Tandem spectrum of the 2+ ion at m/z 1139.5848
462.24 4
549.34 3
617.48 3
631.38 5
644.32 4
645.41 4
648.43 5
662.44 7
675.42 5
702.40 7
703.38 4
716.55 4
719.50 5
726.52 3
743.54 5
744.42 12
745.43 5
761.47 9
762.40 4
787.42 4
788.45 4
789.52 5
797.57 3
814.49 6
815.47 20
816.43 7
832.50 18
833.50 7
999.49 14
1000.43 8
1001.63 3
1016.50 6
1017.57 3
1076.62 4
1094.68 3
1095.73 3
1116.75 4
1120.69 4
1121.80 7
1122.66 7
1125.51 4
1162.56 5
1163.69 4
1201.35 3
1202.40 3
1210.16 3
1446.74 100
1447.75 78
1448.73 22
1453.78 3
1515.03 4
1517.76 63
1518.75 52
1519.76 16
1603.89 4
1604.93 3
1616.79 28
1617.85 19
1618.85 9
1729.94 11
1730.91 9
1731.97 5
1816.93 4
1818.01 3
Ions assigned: y(4) 462.24, y(7) +INV 788.45, y(9) +DI 1016.50, y(13) 1446.74, y(14) +A 1517.76, y(15) +V 1616.79, y(16) +I 1729.94, b(5) 549.34, b(6) +I 662.44, b(7) +V 761.47, b(8) +A 832.50, b(15) 1603.89, b(17) +NV 1816.93, y(9)-NH3 999.49, b(6)-H2O 644.32, b(7)-H2O 743.54, b(7)-NH3 744.42, b(8)-H2O 814.49, b(8)-NH3 815.47, b(7)-NH3 isotope 745.43, b(7) isotope 762.40, b(8)-NH3 isotope 816.43, b(8) isotope 833.50, y(9)-NH3 isotope 1000.43, y(9) isotope 1017.57, y(13) isotope 1447.75, y(14) isotope 1518.75, b(15) isotope 1604.93, y(15) isotope 1617.85, y(16) isotope 1730.91, b(17) isotope 1818.01
ID: YINSAIVAPDAFDIINVEADK, probability 99%
PTMs: none | Theoretical neutral mass: 2277.1529 Da | Error: +1.0 ppm | Share of listed intensity explained: 75% | Cleavages seen: 8 of 20 | Order not shown by the fragments: Y1-A5, P9-F12, D13-I14, N16-V17, E18-K21

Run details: Sample species: Magallana gigas. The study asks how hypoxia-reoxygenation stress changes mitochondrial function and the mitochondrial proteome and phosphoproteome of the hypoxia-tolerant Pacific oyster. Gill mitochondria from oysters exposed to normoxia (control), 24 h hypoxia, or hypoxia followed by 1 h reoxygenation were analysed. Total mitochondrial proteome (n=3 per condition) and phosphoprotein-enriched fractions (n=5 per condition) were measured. Conditions of this sample: material: gill mitochondria; extract: phosphoprotein-enriched mitochondrial proteins. Peptides were generated by digestion with trypsin. The fragment scans are low resolution (about ±0.5 m/z).